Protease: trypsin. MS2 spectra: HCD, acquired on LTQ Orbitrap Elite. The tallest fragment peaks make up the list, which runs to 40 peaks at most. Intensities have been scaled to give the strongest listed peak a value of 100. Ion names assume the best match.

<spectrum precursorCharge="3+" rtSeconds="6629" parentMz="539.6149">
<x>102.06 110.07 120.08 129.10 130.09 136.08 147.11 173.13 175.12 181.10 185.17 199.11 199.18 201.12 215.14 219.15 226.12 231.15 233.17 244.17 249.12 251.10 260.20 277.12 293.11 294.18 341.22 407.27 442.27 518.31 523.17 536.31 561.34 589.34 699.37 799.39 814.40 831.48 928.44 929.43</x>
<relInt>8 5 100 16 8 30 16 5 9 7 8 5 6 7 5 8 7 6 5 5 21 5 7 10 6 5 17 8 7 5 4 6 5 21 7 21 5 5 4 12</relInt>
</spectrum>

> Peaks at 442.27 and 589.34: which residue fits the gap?
The gap amounts to 147.07; the matching residue is phenylalanine (F) at residue mass 147.07.

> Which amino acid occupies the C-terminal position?
Lysine, i.e. K.

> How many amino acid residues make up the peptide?
It has 13 residues.

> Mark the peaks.
y(1)+ at 147.11, y(2)+ at 260.20, y(3)+ at 407.27, y(4)+ at 536.31, y(5)+ at 699.37, y(6)+ at 814.40, y(7)+ at 929.43, b(4)+ at 442.27, b(5)+ at 589.34, y(1)-H2O+ at 129.10, y(1)-NH3+ at 130.09, a(5)+ at 561.34, int EF-CO at 249.12, int EF at 277.12, int YE at 293.11, int DDYE at 523.17, imm. E at 102.06, imm. F at 120.08, imm. Y at 136.08

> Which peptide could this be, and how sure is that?
KLEAFVDDYEFLK
P(correct): 0.99

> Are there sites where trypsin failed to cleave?
After K1; 1 in total.

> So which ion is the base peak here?
That's imm. F at m/z 120.08, in other words the immonium ion of phenylalanine.

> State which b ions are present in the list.
b4 and b5.